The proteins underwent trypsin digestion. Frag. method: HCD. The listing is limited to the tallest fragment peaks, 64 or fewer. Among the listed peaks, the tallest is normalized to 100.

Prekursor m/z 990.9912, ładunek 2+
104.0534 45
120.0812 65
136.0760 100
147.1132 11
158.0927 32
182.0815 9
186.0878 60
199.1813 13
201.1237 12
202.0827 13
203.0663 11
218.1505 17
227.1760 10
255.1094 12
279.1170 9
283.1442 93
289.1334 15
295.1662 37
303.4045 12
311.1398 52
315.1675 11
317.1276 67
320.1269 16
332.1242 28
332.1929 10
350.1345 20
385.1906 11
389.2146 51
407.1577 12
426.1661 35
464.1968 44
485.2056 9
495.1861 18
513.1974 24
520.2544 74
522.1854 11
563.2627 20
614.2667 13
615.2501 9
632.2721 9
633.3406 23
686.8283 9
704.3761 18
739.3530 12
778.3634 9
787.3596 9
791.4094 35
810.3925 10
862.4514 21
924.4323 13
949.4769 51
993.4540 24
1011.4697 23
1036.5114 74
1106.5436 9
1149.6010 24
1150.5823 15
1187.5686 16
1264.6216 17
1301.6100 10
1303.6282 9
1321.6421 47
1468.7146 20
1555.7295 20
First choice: NAMFVPHYNLNANSIIY, probability 0.99
Theoretical neutral mass: 1979.9564 Da; Share of listed intensity explained: 35%; Bond coverage: 10 of 16; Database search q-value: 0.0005; Precursor neutral mass: 1979.968 Da
Assignments: 104.0534 imm. M; 120.0812 imm. F; 136.0760 imm. Y; 158.0927 a(2); 182.0815 y(1); 186.0878 b(2); 289.1334 a(3); 295.1662 y(2); 315.1675 internal NSI; 317.1276 b(3); 464.1968 b(4); 563.2627 b(5); 686.8283 b(12)^2+; 739.3530 internal PHYNLN; 778.3634 b(14)-H2O^2+; 787.3596 b(14)^2+; 1187.5686 b(10); 1301.6100 b(11)